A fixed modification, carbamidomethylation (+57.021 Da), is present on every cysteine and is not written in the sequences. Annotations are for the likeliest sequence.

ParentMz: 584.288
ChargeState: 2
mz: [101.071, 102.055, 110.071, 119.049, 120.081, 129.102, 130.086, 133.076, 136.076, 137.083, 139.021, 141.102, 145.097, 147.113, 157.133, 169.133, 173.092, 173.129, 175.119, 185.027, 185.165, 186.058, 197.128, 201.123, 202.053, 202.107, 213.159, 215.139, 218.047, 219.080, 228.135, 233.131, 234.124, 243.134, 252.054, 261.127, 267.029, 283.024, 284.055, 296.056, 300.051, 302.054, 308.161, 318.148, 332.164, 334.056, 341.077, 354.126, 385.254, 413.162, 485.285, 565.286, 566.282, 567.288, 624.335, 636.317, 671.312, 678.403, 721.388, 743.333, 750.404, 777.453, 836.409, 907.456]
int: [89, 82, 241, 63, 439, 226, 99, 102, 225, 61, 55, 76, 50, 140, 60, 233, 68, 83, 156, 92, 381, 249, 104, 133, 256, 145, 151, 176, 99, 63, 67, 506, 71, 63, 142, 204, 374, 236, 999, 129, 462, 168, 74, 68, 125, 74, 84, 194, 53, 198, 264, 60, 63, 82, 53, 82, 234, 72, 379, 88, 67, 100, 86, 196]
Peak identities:
y1: 147.11
y6: 624.34
y7: 721.39
y8: 836.41
y9: 907.46
b2: 261.13
b3: 332.16
y1-H2O: 129.10
y1-NH3: 130.09
b2-CH4SO: 197.13
a2: 233.13
Imm-F: 120.08
Peptide call: M(+15.99)LADPTGAFTK
Estimated confidence: 99%
Competing matches: n/a
Modified residues: oxidation on M1
Calculated monoisotopic mass: 1166.5642 Da
Share of listed intensity explained: 24%
Species: Danio rerio
Residues whose order the peaks leave open: M1-L2, T6-T10

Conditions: The origin of the sample is Danio rerio. The sample: material: larval heads. Proteins were subjected to digestion with trypsin. Source instrument: Q Exactive. Fragments with a clear isotope pattern were recalculated as singly charged ions.